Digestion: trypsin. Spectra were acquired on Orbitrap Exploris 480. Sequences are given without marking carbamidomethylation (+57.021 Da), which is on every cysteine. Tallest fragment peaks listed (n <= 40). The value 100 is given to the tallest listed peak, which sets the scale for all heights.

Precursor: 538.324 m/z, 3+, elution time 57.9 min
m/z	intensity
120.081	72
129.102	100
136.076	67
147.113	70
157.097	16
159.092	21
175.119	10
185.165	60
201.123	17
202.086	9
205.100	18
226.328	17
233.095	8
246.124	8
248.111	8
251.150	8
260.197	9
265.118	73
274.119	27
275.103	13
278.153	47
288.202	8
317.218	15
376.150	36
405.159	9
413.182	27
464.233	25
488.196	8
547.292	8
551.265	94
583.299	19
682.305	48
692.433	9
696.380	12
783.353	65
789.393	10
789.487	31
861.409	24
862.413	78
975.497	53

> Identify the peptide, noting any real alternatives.
FGQHLIKPSVVFLK
Chance of being right: 0.99

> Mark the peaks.
120.081 immonium F, 129.102 y1-H2O, 147.113 y1, 260.197 y2, 583.299 b5, 692.433 y6, 696.380 b6, 789.487 y7
Likely co-fragmented peptide: EYTMSWMK/2 at m/z 538.23, with 278.153 y2, 464.233 y3, 551.265 y4, 682.305 y5, 783.353 y6